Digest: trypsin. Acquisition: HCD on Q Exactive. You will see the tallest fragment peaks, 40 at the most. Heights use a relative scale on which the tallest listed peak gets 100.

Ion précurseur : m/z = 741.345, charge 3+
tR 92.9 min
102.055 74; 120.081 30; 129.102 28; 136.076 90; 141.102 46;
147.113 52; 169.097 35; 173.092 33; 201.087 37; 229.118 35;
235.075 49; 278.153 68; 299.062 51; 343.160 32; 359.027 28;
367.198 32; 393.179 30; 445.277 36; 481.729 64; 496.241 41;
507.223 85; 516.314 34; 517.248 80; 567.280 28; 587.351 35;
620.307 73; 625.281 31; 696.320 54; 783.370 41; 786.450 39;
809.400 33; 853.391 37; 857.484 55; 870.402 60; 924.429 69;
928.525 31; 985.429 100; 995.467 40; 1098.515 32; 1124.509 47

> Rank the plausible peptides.
APPTAEELDAELDSYINDMK
Chance of being right: 99%

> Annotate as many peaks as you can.
102.06 = E immonium; 129.10 = y1-H2O; 136.08 = Y immonium; 141.10 = a2; 147.11 = y1; 169.10 = b2; 173.09 = int. TA; 201.09 = int. AE; 229.12 = int. LD; 278.15 = y2; 343.16 = int. IND; 367.20 = b4; 393.18 = y3; 496.24 = int. PPTAE; 507.22 = y4; 567.28 = b6; 620.31 = y5; 625.28 = int. PPTAEE; 696.32 = b7; 783.37 = y6; 809.40 = b8; 870.40 = y7; 924.43 = b9; 985.43 = y8; 995.47 = b10; 1098.52 = y9; 1124.51 = b11

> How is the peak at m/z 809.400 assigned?
The m/z 809.400 peak is b8, meaning the first 8 residues (APPTAEEL), charge 1+.

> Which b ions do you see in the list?
b2, b4, b6, b7, b8, b9, b10 and b11.